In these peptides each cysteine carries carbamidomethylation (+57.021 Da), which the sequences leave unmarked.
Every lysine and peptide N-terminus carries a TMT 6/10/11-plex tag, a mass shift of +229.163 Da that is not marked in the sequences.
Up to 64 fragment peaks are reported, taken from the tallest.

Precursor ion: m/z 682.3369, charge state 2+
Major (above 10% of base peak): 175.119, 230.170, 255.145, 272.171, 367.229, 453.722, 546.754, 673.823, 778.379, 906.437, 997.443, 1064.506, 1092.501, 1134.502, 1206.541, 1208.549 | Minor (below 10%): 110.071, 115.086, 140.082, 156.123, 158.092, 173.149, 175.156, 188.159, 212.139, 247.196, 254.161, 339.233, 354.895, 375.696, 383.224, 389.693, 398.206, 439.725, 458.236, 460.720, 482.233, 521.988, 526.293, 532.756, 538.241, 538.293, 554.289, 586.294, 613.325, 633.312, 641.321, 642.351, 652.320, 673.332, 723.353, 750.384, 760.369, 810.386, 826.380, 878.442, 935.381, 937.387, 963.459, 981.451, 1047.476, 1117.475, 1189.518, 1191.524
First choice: H(ox)GNSHQGEPR
ID confidence: 0.60
Neutral mass: 1362.659 Da
Assignments:
ion	m/z
y(1)	175.119
y(2)	272.171
y(4)	458.236
y(5)	586.294
y(6)	723.353
y(7)	810.386
y(9)	981.451
b(1)	383.224
b(3)	554.289
b(4)	641.321
b(5)	778.379
b(5)^2	389.693
b(6)	906.437
b(6)^2	453.722
b(7)	963.459
b(7)^2	482.233
b(8)	1092.501
b(8)^2	546.754
y(1)-NH3	158.092
y(2)-H2O	254.161
y(2)-NH3	255.145
b(5)-H2O	760.369
b(8)-NH3^2	538.241
a(3)	526.293
a(4)	613.325
a(5)	750.384
a(6)	878.442
a(8)	1064.506
precursor-H2O^2	673.332
precursor-NH3^2	673.823
immonium H	110.071
cleaved tag	230.170

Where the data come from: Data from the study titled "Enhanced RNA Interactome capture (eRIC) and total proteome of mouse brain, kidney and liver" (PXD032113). Sample: Mus musculus. Organ cryosections UV-crosslinked (254 nm) or not, lysed, poly(A) RNPs captured on LNA2.T beads and RNase-eluted; SP3 digestion, TMT10plex labelling, high-pH fractionation; nano-LC C18 on Orbitrap Fusion Lumos, positive DDA. Experimental condition: strain: C57BL/6J; genotype: wild type. Digest: trypsin. Measurements were performed with Orbitrap Fusion Lumos as the instrument.